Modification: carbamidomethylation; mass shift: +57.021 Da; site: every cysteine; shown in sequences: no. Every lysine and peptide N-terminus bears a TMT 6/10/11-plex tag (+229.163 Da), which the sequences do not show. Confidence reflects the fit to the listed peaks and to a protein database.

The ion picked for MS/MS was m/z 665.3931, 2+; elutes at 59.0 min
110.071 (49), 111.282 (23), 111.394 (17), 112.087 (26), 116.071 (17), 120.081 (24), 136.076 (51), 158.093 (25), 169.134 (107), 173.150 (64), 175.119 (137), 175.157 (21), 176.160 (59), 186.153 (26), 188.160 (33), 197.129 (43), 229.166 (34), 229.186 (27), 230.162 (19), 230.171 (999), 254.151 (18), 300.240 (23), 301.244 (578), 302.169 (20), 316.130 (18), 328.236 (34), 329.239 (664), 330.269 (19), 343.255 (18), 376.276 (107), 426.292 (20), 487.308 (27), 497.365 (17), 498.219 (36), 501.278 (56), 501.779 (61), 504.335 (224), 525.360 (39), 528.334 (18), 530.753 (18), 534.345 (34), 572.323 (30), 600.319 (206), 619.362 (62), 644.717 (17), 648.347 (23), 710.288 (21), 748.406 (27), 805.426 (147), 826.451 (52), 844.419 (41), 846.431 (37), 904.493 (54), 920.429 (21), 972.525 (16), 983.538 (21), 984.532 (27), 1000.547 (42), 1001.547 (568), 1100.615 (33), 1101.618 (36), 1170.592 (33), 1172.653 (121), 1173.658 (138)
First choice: VPVGEDQK [high]
PTMs: only the fixed ones
Mass error: +0.8 ppm
Explained intensity: 70%
Bond coverage: 7 of 7
Neutral mass: 1328.772 Da
Order not shown by the fragments: none
Assignments: 169.134 internal-PV-CO; 197.129 internal-PV; 230.171 intact tag; 254.151 internal-PVG; 301.244 a1+; 329.239 b1+; 376.276 y1+; 426.292 b2+; 487.308 y2-NH3+; 497.365 a3+; 498.219 internal-PVGED; 501.278 y7++; 501.779 y7++ isotope; 504.335 y2+; 525.360 b3+; 619.362 y3+; 748.406 y4+; 805.426 y5+; 826.451 b6+; 904.493 y6+; 983.538 y7-H2O+; 1001.547 y7+

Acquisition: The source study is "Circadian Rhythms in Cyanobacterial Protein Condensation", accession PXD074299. Organism: Synechococcus elongatus PCC 7942 = FACHB-805. The sample was digested using trypsin. MS2 spectra: HCD, acquired on Orbitrap Fusion Lumos.